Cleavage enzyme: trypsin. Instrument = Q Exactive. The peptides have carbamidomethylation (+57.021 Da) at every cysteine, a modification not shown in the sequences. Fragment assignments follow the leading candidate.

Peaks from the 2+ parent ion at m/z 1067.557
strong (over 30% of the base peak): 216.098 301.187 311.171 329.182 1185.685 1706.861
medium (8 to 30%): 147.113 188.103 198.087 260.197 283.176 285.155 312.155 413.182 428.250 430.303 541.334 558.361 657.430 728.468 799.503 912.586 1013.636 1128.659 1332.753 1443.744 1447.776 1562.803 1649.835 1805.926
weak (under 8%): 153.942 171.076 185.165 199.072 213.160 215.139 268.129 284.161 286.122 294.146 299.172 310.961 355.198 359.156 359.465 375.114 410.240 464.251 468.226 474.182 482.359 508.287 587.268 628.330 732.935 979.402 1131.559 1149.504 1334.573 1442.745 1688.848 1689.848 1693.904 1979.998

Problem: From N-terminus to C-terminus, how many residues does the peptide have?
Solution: 21 residues in total.

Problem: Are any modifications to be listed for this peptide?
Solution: No modifications to list.

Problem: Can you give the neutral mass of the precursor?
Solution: Computed: 2133.099 Da. Method: (m/z − 1.00728) × 2.

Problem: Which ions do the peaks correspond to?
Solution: y1 +K at 147.113, y2 +L at 260.197, y4 +GL at 430.303, y5 +Q at 558.361, y6 +V at 657.430, y7 +A at 728.468, y8 +A at 799.503, y9 +L at 912.586, y10 +T at 1013.636, y11 +D at 1128.659, y12 +G at 1185.685, y13 +F at 1332.753, y14 +D at 1447.776, y15 +D at 1562.803, y16 +S at 1649.835, y17 +G at 1706.861, y18 +V at 1805.926, b2 +NT at 216.098, b3 +L at 329.182, b4 +V at 428.250, y5-NH3 at 541.334, y17-H2O at 1688.848, y17-NH3 at 1689.848, b2-H2O at 198.087, b2-NH3 at 199.072, b3-H2O at 311.171, b3-NH3 at 312.155, b4-H2O at 410.240, a2 at 188.103, a3 at 301.187, internal LV-CO at 185.165, internal LV at 213.160, internal TL at 215.139, internal VQG at 285.155, internal AVQ at 299.172, internal VGSD at 359.156, internal GSDD at 375.114

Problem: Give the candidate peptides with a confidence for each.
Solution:
1. NTLVGSDDFGDTLAAVQGLLK [confident]

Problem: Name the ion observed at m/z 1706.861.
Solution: m/z 1706.861, ion y17, the last 17 residues (GSDDFGDTLAAVQGLLK), charge 1+.

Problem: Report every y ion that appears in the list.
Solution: y1, y2, y4, y5, y6, y7, y8, y9, y10, y11, y12, y13, y14, y15, y16, y17 and y18.

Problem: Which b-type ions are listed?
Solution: b2, b3 and b4.

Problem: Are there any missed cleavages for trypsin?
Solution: None were missed.